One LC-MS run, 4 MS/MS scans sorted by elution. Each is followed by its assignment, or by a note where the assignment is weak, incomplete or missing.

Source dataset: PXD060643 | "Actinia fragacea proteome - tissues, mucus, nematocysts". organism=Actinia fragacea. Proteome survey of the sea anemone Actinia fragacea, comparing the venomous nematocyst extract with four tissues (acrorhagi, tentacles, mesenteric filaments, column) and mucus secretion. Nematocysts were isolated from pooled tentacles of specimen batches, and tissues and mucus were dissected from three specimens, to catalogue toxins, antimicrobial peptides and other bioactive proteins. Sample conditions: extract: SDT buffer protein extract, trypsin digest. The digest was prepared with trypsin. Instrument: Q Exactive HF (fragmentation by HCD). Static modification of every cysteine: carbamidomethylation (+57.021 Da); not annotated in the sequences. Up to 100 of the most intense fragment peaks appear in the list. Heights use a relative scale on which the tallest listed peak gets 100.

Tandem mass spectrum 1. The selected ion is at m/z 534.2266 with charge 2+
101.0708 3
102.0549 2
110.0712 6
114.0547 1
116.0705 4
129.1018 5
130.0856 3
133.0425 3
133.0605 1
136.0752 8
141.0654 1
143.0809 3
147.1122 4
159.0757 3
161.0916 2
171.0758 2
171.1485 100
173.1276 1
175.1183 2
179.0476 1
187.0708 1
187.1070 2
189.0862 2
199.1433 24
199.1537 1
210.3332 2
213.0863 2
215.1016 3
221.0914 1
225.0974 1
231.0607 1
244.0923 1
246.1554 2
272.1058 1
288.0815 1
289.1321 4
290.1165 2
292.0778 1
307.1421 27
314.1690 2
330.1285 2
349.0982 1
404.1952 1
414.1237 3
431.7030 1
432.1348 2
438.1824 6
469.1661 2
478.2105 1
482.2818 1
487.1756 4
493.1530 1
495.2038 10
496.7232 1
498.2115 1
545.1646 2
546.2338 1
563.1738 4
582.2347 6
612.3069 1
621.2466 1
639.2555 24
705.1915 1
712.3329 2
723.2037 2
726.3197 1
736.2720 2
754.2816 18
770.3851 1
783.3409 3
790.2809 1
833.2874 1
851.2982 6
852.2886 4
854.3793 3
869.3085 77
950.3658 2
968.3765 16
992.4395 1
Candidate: unidentified

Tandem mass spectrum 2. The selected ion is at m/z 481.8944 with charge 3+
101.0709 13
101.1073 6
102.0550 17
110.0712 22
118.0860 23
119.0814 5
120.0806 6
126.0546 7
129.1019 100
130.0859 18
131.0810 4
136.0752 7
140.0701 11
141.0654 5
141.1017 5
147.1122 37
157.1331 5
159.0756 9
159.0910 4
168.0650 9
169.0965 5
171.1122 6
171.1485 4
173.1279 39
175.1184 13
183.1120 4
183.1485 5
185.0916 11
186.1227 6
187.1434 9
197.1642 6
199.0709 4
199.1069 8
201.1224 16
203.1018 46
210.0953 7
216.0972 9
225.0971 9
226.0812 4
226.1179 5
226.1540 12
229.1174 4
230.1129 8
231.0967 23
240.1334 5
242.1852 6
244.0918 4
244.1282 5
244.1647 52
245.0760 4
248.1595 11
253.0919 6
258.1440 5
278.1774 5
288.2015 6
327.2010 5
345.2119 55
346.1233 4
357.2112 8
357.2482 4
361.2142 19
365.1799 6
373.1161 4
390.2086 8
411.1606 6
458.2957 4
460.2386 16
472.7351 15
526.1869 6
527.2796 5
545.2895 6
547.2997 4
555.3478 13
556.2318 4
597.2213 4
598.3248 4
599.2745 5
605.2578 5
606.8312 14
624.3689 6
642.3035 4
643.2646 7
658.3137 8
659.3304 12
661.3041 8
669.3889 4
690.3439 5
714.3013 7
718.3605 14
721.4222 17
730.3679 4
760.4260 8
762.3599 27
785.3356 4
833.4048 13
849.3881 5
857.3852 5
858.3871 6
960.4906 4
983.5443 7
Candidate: none found

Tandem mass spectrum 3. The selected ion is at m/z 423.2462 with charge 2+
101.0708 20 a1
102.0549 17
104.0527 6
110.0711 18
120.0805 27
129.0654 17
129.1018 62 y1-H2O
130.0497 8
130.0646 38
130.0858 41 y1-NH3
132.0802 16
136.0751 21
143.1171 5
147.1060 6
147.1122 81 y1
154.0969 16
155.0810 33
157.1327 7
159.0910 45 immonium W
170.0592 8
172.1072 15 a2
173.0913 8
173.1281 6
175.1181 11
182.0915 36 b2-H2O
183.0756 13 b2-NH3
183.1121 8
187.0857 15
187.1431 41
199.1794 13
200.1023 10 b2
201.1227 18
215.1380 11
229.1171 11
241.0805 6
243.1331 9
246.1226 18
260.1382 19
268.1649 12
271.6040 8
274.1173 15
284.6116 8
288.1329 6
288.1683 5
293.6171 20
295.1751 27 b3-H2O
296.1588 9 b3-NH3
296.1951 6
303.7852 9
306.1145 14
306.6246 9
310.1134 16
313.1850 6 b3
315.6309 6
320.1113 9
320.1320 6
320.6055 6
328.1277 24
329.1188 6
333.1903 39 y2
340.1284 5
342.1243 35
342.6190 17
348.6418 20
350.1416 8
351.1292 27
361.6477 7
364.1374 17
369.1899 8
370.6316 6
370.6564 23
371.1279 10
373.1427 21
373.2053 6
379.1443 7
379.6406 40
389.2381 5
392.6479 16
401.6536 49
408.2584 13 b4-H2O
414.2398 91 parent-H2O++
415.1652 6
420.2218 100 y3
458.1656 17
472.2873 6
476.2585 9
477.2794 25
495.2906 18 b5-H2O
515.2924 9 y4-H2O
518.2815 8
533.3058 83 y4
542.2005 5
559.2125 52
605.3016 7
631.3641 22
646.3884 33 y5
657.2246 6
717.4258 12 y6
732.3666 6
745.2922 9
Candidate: QAIISWK
Probability: 95%
Elemental formula: C40H64N10O10; Monoisotopic mass: 844.4807 Da

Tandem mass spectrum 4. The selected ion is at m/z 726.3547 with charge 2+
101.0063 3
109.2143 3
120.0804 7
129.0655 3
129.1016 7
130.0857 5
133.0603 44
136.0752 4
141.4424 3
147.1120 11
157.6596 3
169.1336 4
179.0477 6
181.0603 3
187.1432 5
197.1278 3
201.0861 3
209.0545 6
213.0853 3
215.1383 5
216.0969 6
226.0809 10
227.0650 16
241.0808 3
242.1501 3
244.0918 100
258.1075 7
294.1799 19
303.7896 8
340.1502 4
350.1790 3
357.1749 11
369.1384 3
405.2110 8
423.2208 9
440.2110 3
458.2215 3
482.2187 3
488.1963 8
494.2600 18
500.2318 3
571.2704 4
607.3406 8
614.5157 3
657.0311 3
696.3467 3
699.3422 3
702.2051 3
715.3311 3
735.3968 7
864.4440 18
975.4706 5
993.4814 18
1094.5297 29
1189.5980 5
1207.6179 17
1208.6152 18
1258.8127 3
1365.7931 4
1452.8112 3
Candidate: no reliable match